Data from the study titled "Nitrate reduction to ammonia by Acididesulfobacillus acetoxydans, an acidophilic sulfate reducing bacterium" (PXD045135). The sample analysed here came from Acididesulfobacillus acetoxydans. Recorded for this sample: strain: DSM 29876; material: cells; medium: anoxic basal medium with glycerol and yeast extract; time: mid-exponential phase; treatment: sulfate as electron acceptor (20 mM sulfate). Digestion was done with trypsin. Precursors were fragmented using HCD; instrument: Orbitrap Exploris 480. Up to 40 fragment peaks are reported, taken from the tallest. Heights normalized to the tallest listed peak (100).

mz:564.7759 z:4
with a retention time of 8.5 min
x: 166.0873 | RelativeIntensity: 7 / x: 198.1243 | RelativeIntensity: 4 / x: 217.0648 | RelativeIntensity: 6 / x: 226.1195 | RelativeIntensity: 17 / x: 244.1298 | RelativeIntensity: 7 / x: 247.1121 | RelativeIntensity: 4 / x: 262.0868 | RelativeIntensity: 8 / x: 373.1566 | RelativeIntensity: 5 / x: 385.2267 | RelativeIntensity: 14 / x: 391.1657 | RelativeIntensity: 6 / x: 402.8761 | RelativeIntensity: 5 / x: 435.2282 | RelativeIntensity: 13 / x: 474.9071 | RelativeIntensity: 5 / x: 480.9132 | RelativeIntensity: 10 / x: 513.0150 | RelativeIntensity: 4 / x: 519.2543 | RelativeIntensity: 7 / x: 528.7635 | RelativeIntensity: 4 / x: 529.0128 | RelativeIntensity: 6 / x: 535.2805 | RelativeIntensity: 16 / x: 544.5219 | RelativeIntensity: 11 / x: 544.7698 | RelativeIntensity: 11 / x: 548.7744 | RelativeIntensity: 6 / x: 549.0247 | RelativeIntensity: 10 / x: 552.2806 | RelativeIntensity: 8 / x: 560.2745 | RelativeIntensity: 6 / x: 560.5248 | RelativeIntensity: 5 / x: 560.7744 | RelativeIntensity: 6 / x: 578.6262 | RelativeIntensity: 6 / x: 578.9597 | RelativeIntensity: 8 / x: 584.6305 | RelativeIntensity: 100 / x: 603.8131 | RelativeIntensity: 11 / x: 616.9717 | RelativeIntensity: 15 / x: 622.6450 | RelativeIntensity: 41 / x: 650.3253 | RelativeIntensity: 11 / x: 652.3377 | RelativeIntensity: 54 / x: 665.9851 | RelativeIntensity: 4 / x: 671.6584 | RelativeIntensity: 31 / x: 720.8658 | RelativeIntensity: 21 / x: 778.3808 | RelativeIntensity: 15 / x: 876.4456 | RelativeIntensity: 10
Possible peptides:
#1 GSVM(+15.99)NPVDHPHGGGEGRNPIGR, probability 0.90
Chemical formula: C92H146N34O31S
Theoretical neutral mass: 2255.0614 Da
Mass error: +5.8 ppm
Intensity explained: 83%
Cleavages seen: 11 of 21
Precursor neutral mass: 2255.074 Da
Residues whose order the peaks leave open: G1-S2, G12-E15, G16-R22
Peaks accounted for:
- b3-H2O, 226.12
- b3, 244.13
- internal VM(+15.99), 247.11
- internal M(+15.99)N, 262.09
- b4-H2O, 373.16
- y7++, 385.23
- b4, 391.17
- y12+++, 402.88
- y13+++, 435.23
- y14+++, 480.91
- y15+++, 519.25
- y20++++, 528.76
- y20++++ isotope, 529.01
- y11++, 535.28
- precursor-CH4SO++++, 548.77
- precursor-CH4SO++++ isotope, 549.02
- y16+++, 552.28
- precursor-H2O++++, 560.27
- precursor-NH3++++, 560.52
- precursor-NH3++++ isotope, 560.77
- y17+++, 584.63
- y12++, 603.81
- y18+++, 622.65
- y13++, 652.34
- y19+++, 671.66
- y14++, 720.87
- y15++, 778.38
- y17++, 876.45